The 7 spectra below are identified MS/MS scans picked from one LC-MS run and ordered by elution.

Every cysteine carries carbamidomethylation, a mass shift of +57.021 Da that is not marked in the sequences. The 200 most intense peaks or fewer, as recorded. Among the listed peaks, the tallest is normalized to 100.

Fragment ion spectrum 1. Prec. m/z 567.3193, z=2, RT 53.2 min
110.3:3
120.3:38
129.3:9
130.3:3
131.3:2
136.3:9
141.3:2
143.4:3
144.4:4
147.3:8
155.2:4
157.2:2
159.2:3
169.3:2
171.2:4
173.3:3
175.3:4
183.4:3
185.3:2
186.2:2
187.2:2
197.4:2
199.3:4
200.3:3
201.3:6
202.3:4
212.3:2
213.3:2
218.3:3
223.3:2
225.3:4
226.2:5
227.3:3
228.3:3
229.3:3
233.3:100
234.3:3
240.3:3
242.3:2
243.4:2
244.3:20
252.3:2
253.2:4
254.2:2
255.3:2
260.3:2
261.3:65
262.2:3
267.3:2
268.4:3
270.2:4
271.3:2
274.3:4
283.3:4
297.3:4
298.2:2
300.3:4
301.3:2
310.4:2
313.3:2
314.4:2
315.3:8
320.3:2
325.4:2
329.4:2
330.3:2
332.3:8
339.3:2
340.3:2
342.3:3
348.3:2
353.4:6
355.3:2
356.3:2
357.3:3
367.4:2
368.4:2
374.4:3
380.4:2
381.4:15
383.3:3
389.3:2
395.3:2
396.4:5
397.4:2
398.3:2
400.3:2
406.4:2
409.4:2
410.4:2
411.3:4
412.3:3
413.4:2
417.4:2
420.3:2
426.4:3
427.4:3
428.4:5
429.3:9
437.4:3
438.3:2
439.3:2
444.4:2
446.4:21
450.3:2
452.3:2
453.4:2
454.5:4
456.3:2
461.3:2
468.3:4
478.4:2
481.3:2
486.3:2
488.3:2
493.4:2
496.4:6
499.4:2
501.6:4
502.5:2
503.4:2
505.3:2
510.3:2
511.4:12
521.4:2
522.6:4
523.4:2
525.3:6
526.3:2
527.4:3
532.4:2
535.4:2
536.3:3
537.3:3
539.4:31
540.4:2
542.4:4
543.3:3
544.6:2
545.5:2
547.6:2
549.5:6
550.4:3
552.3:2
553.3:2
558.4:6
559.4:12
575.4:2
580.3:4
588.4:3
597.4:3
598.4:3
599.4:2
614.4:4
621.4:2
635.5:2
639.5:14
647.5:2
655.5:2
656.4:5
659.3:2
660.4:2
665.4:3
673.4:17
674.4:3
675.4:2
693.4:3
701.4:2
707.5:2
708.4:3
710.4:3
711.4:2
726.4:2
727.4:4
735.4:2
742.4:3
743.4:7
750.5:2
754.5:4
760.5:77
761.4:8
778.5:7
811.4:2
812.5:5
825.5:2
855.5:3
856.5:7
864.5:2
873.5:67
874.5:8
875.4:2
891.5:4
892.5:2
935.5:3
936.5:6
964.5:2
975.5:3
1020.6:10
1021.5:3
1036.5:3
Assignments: [(332.3, "y3 +NAK"), (446.4, "y4 +N"), (559.4, "y5 +I"), (673.4, "y6 +N"), (760.5, "y7 +S"), (873.5, "y8 +I"), (1020.6, "y9 +F"), (261.3, "b2 +LF"), (374.4, "b3 +I"), (575.4, "b5 +SN"), (129.3, "y1-H2O"), (315.3, "y3-NH3"), (429.3, "y4-NH3"), (542.4, "y5-NH3"), (656.4, "y6-NH3"), (742.4, "y7-H2O"), (855.5, "y8-H2O"), (233.3, "a2"), (120.3, "imm. F"), (674.4, "y6 M+1"), (761.4, "y7 M+1"), (874.5, "y8 M+1"), (1021.5, "y9 M+1")]
Top hit: LFISNINNAK
Estimated probability: 0.99
Lower-ranked matches: n/a
Intensity explained: 46%
Cleavages seen: 7 of 9
Neutral mass: 1132.624 Da
Order taken from the database: N8-K10

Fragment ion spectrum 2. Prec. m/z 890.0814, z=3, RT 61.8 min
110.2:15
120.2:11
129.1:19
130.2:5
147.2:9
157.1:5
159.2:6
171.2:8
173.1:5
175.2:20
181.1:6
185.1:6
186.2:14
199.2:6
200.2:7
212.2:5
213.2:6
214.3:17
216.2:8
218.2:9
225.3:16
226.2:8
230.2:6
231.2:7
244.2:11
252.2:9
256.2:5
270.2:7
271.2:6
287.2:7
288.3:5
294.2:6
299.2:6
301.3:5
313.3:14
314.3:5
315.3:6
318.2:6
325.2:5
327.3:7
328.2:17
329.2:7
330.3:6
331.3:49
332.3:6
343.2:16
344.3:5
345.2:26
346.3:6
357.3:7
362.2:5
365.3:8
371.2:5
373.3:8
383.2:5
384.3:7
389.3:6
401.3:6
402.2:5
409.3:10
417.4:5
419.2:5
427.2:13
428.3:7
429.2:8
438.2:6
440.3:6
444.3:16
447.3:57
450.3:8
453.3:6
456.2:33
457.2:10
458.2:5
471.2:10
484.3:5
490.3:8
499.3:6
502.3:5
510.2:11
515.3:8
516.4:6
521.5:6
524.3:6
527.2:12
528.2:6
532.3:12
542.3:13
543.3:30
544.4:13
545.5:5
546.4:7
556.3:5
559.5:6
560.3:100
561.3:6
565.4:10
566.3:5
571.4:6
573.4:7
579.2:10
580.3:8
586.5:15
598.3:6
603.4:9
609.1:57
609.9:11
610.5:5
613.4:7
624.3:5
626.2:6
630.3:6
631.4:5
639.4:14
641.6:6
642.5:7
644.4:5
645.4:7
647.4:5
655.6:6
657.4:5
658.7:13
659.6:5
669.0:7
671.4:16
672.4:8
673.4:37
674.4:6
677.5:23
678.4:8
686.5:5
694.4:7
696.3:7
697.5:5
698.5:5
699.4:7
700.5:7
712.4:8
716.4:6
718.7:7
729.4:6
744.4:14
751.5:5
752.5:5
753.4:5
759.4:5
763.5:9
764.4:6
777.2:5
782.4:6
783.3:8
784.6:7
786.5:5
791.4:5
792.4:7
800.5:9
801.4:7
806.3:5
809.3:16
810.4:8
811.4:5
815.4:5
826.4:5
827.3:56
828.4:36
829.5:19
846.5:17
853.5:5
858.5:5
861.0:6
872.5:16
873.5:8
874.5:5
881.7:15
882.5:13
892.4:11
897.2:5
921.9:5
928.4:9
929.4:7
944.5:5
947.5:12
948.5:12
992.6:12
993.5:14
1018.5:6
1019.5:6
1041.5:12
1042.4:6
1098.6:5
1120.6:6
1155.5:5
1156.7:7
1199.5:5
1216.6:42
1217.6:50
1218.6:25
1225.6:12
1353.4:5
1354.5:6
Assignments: [(175.2, "y1 +R"), (331.3, "y3 +VG"), (543.3, "y5 +PD"), (671.4, "y6 +K"), (800.5, "y7 +E"), (947.5, "y8 +F"), (1018.5, "y9 +A"), (560.3, "y10²⁺ +T"), (1216.6, "y11 +P"), (609.1, "y11²⁺"), (225.3, "b2 +HS"), (427.2, "b4 +TT"), (524.3, "b5 +P"), (639.4, "b6 +D"), (696.3, "b7 +G"), (827.3, "b8 +M"), (313.3, "y3-H2O"), (429.2, "y4-NH3"), (409.3, "b4-H2O"), (809.3, "b8-H2O"), (214.3, "b4²⁺ or y2-H2O"), (658.7, "y12²⁺ or y18³⁺"), (677.5, "b13²⁺ or y19³⁺"), (110.2, "imm. H"), (120.2, "imm. F"), (544.4, "y5 M+1"), (672.4, "y6 M+1"), (810.4, "b8-H2O M+1"), (828.4, "b8 M+1")]
Top hit: HSTTPDGMPDDQAVPTAFEKPDVGR
Estimated probability: 0.99
Lower-ranked matches: n/a
Intensity explained: 31%
Cleavages seen: 15 of 24
Neutral mass: 2667.222 Da
Order taken from the database: H1-S2, P9-V14, P21-D22, V23-G24

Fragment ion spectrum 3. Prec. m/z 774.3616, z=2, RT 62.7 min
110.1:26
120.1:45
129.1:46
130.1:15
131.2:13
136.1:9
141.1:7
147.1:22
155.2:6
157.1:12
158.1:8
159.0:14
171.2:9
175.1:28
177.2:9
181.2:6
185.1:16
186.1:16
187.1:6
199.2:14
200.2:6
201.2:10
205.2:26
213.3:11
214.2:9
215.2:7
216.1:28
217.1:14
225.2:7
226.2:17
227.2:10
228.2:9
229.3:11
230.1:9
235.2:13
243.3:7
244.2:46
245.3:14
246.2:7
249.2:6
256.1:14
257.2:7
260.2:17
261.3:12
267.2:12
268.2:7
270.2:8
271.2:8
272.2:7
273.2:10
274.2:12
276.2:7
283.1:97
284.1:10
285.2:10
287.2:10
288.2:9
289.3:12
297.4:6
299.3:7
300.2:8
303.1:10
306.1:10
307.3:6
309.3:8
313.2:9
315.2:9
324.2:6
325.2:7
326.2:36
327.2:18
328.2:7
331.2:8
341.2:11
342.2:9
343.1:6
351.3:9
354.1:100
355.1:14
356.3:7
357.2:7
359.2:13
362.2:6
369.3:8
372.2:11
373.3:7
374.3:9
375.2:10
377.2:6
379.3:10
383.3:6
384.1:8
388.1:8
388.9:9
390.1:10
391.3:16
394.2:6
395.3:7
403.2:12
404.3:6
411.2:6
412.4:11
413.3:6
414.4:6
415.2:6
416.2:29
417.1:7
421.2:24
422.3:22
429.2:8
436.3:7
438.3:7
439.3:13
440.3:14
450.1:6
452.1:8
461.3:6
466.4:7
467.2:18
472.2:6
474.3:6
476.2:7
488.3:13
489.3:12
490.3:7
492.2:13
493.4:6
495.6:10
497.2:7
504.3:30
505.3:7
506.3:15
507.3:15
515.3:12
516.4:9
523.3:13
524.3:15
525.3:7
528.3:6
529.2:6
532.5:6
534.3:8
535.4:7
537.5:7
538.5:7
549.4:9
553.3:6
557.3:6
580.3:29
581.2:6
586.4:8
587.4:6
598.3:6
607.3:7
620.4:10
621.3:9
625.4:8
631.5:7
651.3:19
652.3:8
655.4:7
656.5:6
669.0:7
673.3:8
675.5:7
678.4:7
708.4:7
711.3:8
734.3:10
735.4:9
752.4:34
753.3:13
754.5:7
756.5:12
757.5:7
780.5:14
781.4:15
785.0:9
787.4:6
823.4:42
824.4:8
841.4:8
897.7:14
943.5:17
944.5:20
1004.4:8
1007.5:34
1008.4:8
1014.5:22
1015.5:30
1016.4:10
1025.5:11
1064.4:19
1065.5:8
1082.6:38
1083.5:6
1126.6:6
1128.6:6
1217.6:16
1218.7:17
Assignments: [(147.1, "y1 +K"), (244.2, "y2 +P"), (391.3, "y3 +F"), (492.2, "y4 +T"), (620.4, "y5 +Q"), (780.5, "y6 +C"), (943.5, "y7 +Y"), (1014.5, "y8 +A"), (205.2, "b2 +FG"), (306.1, "b3 +T"), (421.2, "b4 +D"), (534.3, "b5 +I"), (129.1, "y1-H2O"), (226.2, "y2-H2O"), (374.3, "y3-NH3"), (474.3, "y4-H2O"), (403.2, "b4-H2O"), (177.2, "a2"), (506.3, "a5"), (136.1, "imm. Y"), (493.4, "y4 M+1")]
Top hit: FGTDIAYCQTFPK
Estimated probability: 0.90
Lower-ranked matches: n/a
Intensity explained: 14%
Cleavages seen: 11 of 12
Organism: Salmonella phage
Neutral mass: 1546.709 Da
Order taken from the database: F1-G2

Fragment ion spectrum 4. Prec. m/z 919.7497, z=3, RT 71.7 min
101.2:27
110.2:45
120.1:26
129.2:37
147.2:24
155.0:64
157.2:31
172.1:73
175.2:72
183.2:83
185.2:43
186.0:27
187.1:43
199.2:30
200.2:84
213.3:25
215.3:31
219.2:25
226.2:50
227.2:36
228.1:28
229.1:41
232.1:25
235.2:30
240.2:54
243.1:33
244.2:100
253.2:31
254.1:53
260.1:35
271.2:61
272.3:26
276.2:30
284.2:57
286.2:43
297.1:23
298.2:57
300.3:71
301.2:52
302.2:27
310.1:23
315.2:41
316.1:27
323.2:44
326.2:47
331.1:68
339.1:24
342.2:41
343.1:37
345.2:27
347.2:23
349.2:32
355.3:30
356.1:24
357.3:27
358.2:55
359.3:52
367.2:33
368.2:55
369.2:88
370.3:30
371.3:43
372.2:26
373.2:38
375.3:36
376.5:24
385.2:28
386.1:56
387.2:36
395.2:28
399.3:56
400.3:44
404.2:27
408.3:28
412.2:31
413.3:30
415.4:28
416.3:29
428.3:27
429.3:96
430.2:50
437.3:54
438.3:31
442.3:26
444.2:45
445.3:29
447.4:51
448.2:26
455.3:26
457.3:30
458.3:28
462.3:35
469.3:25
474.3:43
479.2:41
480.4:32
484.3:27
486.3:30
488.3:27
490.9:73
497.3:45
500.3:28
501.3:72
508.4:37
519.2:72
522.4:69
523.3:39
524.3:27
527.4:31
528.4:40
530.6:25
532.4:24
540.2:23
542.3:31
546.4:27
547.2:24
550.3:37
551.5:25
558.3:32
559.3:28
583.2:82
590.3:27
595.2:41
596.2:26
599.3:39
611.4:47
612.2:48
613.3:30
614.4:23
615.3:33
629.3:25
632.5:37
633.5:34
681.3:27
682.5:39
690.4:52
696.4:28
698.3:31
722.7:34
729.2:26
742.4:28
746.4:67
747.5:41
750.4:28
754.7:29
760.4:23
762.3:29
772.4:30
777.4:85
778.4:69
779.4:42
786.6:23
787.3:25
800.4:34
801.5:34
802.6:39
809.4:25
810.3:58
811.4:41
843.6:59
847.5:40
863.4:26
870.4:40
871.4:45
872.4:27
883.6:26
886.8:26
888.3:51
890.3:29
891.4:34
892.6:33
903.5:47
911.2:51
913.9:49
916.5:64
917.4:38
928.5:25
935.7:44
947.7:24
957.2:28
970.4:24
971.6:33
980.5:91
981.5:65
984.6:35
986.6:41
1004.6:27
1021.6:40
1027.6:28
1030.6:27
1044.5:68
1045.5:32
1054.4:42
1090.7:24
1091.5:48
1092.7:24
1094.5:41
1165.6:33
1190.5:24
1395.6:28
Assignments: [(175.2, "y1 +R"), (469.3, "y3 +M(ox)M(ox)"), (583.2, "y5 +GG"), (696.4, "y6 +L"), (810.3, "y7 +N"), (1044.5, "y9 +PH"), (843.6, "y15²⁺"), (935.7, "y17²⁺ +LA"), (200.2, "b2 +QA"), (271.2, "b3 +A"), (386.1, "b4 +D"), (629.3, "b6 +QD"), (888.3, "b8 +CV"), (800.4, "b15²⁺"), (172.1, "a2"), (243.1, "a3"), (486.3, "a5"), (913.9, "precursor-H2O³⁺"), (110.2, "imm. H"), (1045.5, "y9 M+1")]
Top hit: QAADQDCVLALEDVANPHNLGGM(ox)M(ox)R
Estimated probability: 0.99
Lower-ranked matches: n/a
Intensity explained: 13%
Cleavages seen: 13 of 24
Neutral mass: 2756.227 Da
Order taken from the database: Q1-A2, Q5-D6, C7-V8, L9-A10, L11-A15, P17-H18

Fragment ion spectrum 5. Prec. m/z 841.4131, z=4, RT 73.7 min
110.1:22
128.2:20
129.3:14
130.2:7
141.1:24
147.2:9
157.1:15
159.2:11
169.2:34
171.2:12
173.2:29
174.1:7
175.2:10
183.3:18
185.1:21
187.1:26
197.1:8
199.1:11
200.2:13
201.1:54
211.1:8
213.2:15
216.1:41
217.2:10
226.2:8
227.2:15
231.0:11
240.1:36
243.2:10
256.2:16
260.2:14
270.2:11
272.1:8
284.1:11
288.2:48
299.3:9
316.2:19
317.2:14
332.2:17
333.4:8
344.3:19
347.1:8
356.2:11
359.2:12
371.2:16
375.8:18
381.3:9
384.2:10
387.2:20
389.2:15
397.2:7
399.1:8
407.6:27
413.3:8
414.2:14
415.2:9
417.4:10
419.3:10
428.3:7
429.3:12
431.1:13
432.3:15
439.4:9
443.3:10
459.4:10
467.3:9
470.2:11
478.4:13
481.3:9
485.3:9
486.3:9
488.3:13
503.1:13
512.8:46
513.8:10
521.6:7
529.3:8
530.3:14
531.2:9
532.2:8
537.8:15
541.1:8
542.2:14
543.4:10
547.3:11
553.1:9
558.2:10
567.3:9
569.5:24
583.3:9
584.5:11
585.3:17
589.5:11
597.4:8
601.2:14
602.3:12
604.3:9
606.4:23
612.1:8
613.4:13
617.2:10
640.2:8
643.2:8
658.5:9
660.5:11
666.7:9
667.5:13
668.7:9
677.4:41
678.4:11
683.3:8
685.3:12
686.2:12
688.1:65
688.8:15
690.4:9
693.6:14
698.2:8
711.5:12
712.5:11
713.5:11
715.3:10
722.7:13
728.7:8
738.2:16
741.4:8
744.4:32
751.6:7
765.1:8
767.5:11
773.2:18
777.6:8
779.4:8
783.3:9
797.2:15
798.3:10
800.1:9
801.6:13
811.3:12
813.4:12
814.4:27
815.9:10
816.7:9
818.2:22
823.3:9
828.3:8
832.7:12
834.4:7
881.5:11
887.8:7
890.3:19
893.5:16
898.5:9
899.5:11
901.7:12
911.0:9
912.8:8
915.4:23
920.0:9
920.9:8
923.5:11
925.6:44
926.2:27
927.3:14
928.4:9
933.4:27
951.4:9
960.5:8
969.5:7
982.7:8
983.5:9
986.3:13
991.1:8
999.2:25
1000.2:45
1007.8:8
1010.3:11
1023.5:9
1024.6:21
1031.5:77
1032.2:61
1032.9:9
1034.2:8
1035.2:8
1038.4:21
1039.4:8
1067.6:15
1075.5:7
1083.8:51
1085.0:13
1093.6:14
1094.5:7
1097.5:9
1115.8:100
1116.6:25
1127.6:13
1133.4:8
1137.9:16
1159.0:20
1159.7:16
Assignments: [(147.2, "y1 +K"), (260.2, "y2 +L"), (478.4, "y4 +AM(ox)"), (606.4, "y5 +Q"), (677.4, "y6 +A"), (814.4, "y7 +H"), (1024.6, "y9 +PL"), (512.8, "y9²⁺"), (925.6, "y16²⁺"), (1031.5, "y18²⁺ +PD"), (688.1, "y18³⁺"), (1115.8, "y20²⁺ +PA"), (744.4, "y20³⁺"), (201.1, "b2 +VT"), (387.2, "b4 +GE"), (488.3, "b5 +T"), (933.4, "b9"), (685.3, "b7-H2O"), (240.1, "b3-H2O or y4²⁺"), (110.1, "imm. H"), (159.2, "imm. W"), (678.4, "y6 M+1")]
Top hit: VTGETNTDDLSPAPDAWSRPDIPLHAQAM(ox)LK
Estimated probability: 0.99
Lower-ranked matches: n/a
Intensity explained: 24%
Cleavages seen: 14 of 30
Neutral mass: 3361.623 Da
Order taken from the database: V1-T2, G3-E4, N6-D9, L10-S11, P12-A13, P14-D15, A16-I22, P23-L24, A28-M29

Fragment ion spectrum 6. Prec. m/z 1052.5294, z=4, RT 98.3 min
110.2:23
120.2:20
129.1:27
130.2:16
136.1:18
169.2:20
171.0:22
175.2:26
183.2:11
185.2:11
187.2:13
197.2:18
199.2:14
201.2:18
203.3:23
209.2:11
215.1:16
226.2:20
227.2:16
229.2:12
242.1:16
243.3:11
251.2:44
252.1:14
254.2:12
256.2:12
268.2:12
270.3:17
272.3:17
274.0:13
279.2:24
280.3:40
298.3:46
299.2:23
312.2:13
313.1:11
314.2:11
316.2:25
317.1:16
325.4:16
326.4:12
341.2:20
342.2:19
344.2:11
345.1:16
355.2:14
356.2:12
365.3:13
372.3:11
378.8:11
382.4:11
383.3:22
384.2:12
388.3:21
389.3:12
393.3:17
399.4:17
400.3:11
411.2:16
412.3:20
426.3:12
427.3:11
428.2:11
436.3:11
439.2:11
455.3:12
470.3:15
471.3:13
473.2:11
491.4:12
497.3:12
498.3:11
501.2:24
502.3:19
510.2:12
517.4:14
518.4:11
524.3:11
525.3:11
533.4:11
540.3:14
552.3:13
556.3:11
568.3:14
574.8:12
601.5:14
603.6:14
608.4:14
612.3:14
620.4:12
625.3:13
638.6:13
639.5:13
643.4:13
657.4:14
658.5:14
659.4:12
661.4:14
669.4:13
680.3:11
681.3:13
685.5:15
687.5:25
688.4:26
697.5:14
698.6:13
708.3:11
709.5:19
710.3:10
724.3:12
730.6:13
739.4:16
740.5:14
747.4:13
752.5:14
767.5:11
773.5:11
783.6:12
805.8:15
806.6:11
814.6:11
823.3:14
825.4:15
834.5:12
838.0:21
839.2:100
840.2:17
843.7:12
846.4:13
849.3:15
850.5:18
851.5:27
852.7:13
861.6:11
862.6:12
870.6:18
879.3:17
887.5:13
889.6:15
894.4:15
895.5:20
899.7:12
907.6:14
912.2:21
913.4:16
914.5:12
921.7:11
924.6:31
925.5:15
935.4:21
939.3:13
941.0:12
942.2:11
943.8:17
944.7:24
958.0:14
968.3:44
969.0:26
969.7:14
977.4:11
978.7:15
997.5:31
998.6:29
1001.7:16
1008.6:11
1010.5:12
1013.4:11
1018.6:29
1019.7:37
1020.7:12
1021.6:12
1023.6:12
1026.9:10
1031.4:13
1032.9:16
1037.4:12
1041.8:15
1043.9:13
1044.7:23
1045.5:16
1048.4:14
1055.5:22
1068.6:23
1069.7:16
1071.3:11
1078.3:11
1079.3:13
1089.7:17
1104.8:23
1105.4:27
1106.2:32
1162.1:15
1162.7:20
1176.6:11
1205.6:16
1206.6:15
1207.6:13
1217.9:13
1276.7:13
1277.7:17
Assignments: [(175.2, "y1 +R"), (388.3, "y3 +NV"), (517.4, "y4 +E"), (687.5, "y6 +GL"), (850.5, "y7 +Y"), (997.5, "y8 +F"), (1068.6, "y9 +A"), (1205.6, "y10 +H"), (1276.7, "y11 +A"), (924.6, "y18²⁺"), (968.3, "y19²⁺ +S"), (1018.6, "y20²⁺ +T"), (1104.8, "y22²⁺ +TA"), (1217.9, "y24²⁺ +IL"), (279.2, "b2 +FM"), (625.3, "b5 +AQM(ox)"), (1176.6, "b10"), (251.2, "a2"), (110.2, "imm. H"), (136.1, "imm. Y"), (1069.7, "y9 M+1")]
Top hit: FMAQM(ox)LTHISGDKPVTILTATSGDTGAAVAHAFYGLENVR
Estimated probability: 0.95
Lower-ranked matches: n/a
Intensity explained: 14%
Cleavages seen: 17 of 39
Neutral mass: 4206.088 Da
Order taken from the database: F1-M2, A3-M5, L6-S10, G11-T16, T19-A20, G23-V29, G35-L36, N38-V39

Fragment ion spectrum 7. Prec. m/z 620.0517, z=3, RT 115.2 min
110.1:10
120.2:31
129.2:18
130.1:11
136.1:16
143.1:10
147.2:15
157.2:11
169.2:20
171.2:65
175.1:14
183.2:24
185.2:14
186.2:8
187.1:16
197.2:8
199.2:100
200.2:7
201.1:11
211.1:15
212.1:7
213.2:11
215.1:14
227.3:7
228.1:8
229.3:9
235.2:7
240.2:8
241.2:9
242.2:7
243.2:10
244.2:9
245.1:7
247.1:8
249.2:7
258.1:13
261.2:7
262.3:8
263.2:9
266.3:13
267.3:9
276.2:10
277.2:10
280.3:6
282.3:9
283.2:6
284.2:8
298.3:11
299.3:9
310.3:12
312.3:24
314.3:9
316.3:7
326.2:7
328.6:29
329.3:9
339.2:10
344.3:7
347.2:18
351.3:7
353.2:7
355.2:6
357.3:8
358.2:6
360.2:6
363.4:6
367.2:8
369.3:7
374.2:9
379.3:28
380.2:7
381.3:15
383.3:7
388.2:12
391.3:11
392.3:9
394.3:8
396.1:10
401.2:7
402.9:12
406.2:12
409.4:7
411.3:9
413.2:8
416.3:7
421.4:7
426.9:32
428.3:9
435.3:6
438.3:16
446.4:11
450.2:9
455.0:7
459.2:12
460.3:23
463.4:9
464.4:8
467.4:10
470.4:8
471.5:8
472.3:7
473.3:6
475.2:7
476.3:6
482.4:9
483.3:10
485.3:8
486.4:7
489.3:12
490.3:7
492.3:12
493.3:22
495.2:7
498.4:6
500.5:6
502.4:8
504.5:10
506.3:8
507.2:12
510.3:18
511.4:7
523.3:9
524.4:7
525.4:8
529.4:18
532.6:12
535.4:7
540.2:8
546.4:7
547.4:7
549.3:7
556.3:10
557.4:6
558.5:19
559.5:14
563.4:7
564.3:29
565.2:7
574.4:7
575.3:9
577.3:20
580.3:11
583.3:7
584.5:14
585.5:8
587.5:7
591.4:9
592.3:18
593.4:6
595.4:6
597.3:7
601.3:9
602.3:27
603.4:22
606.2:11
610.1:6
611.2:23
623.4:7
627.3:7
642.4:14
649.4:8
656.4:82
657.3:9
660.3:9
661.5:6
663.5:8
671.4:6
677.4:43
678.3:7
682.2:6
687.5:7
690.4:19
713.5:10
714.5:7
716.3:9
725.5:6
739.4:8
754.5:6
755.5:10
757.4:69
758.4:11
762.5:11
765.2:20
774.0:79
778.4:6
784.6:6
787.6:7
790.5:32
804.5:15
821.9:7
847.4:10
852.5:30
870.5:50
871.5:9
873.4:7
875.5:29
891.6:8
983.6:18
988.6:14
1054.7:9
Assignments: [(147.2, "y1 +K"), (276.2, "y2 +E"), (347.2, "y3 +A"), (460.3, "y4 +L"), (656.4, "y6 +PV"), (757.4, "y7 +T"), (870.5, "y8 +L"), (983.6, "y9 +L"), (492.3, "y9²⁺"), (1054.7, "y10 +A"), (677.4, "y13²⁺ +ALN"), (725.5, "y14²⁺ +P"), (774.0, "y15²⁺ +P"), (199.2, "b2 +VV"), (312.3, "b3 +L"), (409.4, "b4 +P"), (506.3, "b5 +P"), (577.3, "b6 +A"), (690.4, "b7 +L"), (804.5, "b8 +N"), (875.5, "b9 +A"), (438.3, "b9²⁺"), (988.6, "b10 +L"), (258.1, "y2-H2O"), (739.4, "y7-H2O"), (852.5, "y8-H2O"), (391.3, "b4-H2O"), (171.2, "a2"), (657.3, "y6 M+1"), (758.4, "y7 M+1"), (871.5, "y8 M+1")]
Top hit: VVLPPALNALLTPVLAEK
Estimated probability: 0.99
Lower-ranked matches: n/a
Intensity explained: 33%
Cleavages seen: 15 of 17
Neutral mass: 1857.133 Da
Order taken from the database: P13-V14

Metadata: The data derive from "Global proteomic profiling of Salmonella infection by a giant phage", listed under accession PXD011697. The specimen is from Salmonella phage SPN3US. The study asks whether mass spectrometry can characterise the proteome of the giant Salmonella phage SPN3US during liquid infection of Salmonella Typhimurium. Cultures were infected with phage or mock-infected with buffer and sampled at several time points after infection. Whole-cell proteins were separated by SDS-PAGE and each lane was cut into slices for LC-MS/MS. Sample conditions: material: cells; medium: M9CA medium with glucose. Proteolysis was carried out with trypsin. Source instrument: Orbitrap Fusion Lumos. Low-resolution MS/MS; allow 0.5 m/z on fragment masses.